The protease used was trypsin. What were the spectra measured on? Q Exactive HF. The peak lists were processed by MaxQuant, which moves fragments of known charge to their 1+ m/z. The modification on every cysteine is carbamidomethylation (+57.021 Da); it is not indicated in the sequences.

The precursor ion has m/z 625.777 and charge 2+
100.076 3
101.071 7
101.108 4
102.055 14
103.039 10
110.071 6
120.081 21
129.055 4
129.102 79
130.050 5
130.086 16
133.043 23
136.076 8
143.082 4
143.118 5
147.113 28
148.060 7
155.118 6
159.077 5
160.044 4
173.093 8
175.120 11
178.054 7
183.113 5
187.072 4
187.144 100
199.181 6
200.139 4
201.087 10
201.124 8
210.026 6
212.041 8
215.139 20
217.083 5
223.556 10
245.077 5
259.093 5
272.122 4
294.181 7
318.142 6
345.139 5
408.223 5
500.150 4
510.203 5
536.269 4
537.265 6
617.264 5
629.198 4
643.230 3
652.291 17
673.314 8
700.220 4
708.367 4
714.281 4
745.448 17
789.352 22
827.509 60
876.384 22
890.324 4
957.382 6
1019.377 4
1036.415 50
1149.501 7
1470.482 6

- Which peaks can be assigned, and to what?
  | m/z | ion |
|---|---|
| 147.113 | y1 +K |
| 294.181 | y2 +F |
| 408.223 | y3 +N |
| 537.265 | y4 +E |
| 652.291 | y5 +D |
| 789.352 | y6 +H |
| 876.384 | y7 +S |
| 1036.415 | y8 +C |
| 1149.501 | y9 +L |
| 215.139 | b2 +TL |
| 714.281 | b6 |
| 957.382 | b8 +EN |
| 129.102 | y1-H2O |
| 130.086 | y1-NH3 |
| 318.142 | y5-NH3²⁺ |
| 1019.377 | y8-NH3 |
| 510.203 | y8-NH3²⁺ |
| 187.144 | a2 |
| 617.264 | precursor-NH3²⁺ |
| 217.083 | internal-DE-CO |
| 245.077 | internal-DE |
| 101.108 | imm K |
| 102.055 | imm E |
| 110.071 | imm H |
| 120.081 | imm F |
| 133.043 | imm C(cam) |

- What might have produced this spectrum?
  TLCSHDENFK (confidence 99%)

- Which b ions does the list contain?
  b2, b6 and b8.

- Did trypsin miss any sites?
  There are none.

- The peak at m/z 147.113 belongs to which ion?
  The m/z 147.113 peak is y1, meaning the last residue (K), charge 1+.